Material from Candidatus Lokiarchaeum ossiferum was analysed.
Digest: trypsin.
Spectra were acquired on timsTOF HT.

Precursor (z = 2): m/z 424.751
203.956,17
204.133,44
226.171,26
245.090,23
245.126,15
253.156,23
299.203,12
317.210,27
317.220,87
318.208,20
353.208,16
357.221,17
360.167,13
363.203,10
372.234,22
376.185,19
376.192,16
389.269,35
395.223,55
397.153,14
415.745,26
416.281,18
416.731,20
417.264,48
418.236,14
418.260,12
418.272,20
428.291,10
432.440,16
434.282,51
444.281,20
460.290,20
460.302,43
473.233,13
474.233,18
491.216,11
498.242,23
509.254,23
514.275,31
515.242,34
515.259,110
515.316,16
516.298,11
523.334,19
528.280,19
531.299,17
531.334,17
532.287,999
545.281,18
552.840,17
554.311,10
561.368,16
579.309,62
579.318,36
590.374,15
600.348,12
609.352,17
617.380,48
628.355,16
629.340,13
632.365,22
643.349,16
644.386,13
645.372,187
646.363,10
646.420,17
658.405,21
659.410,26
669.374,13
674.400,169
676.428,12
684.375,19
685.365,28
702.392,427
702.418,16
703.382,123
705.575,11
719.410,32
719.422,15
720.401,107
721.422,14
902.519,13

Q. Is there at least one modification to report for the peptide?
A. None to report.

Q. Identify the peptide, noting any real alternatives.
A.
#1 RLFDLGK (high, 90%)

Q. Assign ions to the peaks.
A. y2 = 204.133, y3 = 317.220, int. LFD = 376.185, a3 = 389.269, parent-H2O 2+ = 415.745, b3 = 417.264, b4-H2O = 514.275, b4-NH3 = 515.259, b4 = 532.287, y5 = 579.309, a5 = 617.380, b5-NH3 = 628.355, b5 = 645.372, y6-H2O = 674.400, b6-H2O = 684.375, b6-NH3 = 685.365, b6 = 702.392

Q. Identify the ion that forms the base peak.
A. Peak at m/z 532.287, assigned b4: the first 4 residues (RLFD), charge 1+.

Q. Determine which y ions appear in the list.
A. y2, y3 and y5.

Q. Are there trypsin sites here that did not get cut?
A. Missed after R1; count 1.

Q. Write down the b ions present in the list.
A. b3, b4, b5 and b6.